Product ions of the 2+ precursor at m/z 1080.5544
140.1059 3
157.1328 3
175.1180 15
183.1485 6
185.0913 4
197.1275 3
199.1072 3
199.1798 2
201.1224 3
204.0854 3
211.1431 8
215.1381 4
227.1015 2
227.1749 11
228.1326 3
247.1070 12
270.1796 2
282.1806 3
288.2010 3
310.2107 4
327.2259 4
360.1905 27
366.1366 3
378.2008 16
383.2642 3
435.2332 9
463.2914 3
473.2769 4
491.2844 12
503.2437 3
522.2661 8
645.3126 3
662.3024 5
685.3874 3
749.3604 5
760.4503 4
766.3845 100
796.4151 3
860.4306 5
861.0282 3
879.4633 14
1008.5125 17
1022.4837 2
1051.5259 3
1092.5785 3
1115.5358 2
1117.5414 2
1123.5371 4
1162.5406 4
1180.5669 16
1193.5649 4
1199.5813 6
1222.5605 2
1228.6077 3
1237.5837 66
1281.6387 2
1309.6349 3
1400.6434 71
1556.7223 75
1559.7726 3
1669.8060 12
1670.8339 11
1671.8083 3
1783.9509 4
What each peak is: 175.1180 (y1), 183.1485 (int(IP-CO)), 185.0913 (int(SP)), 197.1275 (int(TI-H2O)), 199.1798 (int(IL-CO)), 211.1431 (int(IP)), 215.1381 (int(TI)), 227.1749 (int(IL)), 247.1070 (b2-H2O), 270.1796 (int(IK(+27.99))), 360.1905 (b3-H2O), 378.2008 (b3), 383.2642 (int(LIK(+27.99))), 435.2332 (y3), 463.2914 (a4), 473.2769 (b4-H2O), 491.2844 (b4), 522.2661 (y4), 749.3604 (y6-NH3), 760.4503 (b6), 766.3845 (y6), 879.4633 (y7), 1008.5125 (y8), 1123.5371 (y9), 1162.5406 (y10-H2O), 1180.5669 (y10), 1237.5837 (y11), 1281.6387 (b11), 1400.6434 (y12), 1556.7223 (y13), 1669.8060 (y14)
Proposed sequence: YTILIK(+27.99)YGGDEIPFSPYR (90%)
Modified residues: formylation on K6
Molecular formula: C103H150N22O29
Precursor error: +0.2 ppm
Matched intensity: 83%
Bonds covered: 13 of 17
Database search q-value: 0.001
Residues the ladder does not order: Y1-I3, P13-F14, P16-Y17

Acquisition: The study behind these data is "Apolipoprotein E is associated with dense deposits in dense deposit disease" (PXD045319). Species: Homo sapiens. Proteins were subjected to digestion with trypsin.